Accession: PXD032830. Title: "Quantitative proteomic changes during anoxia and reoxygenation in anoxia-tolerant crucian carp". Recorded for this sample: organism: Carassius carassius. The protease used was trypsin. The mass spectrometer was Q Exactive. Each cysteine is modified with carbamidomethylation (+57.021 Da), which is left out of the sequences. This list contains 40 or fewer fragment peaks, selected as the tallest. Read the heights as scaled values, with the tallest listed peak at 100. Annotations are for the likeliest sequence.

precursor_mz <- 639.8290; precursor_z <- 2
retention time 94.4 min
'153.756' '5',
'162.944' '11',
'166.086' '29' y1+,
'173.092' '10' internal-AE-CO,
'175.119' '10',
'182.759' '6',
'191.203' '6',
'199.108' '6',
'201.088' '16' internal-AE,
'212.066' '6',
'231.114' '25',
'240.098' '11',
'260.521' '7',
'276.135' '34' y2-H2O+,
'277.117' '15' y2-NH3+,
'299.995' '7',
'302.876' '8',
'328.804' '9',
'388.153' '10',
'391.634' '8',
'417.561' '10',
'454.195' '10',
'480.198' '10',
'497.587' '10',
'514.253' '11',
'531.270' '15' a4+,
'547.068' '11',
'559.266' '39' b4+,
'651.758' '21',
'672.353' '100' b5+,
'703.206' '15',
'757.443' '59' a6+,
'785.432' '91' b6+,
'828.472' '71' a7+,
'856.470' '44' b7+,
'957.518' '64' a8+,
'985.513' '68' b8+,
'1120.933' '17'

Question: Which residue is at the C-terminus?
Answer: F = phenylalanine.

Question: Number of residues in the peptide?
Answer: It has 10 residues.

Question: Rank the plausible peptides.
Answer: RLCELLAEQF
Posterior probability: 0.99
Runners-up: none in contention

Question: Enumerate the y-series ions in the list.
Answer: y1.

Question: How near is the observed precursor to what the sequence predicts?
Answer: theoretical_mz=639.8292; error=-0.3 ppm.

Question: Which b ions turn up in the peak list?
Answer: b4, b5, b6, b7 and b8.

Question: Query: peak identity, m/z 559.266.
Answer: The ion b4+ gives the peak at m/z 559.266; it corresponds to the first 4 residues (RLCE), charge 1+.